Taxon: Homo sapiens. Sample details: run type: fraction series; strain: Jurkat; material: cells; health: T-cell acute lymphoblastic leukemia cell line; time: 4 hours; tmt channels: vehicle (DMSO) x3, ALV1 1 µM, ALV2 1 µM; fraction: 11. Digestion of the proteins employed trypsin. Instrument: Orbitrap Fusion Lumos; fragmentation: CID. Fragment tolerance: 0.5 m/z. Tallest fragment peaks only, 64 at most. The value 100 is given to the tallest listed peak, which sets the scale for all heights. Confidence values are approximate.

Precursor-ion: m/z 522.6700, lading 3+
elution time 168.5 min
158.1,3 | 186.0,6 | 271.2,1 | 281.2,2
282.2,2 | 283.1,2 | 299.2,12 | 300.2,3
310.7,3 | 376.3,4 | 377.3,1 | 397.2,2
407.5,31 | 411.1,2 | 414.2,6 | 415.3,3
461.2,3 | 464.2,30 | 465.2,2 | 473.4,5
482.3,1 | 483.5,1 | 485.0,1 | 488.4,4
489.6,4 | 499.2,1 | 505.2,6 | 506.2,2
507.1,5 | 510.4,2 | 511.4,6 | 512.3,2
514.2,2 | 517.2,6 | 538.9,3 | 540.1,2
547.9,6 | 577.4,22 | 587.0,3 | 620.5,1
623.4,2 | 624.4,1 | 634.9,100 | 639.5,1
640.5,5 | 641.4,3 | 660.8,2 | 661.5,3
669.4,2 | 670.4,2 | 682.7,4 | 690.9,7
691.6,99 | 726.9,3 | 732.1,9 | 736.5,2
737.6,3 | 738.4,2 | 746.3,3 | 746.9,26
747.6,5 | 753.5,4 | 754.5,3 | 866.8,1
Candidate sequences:
* NALDLLLPK[+229.1629]LAR [confident, 99%]
Mods: a TMT 6/10/11-plex tag on K9
Error: +0.9 ppm
Matched intensity: 46%
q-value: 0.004
Protein's organism: Homo sapiens
Observed mass: 1564.988 Da
Fragment annotation: 407.5 = y5²⁺, 464.2 = y6²⁺, 577.4 = y8²⁺, 634.9 = y9²⁺, 690.9 = y10²⁺, 186.0 = b2, 299.2 = b3, 414.2 = b4, 640.5 = b6, 753.5 = b7, 282.2 = b3-NH3, 623.4 = b6-NH3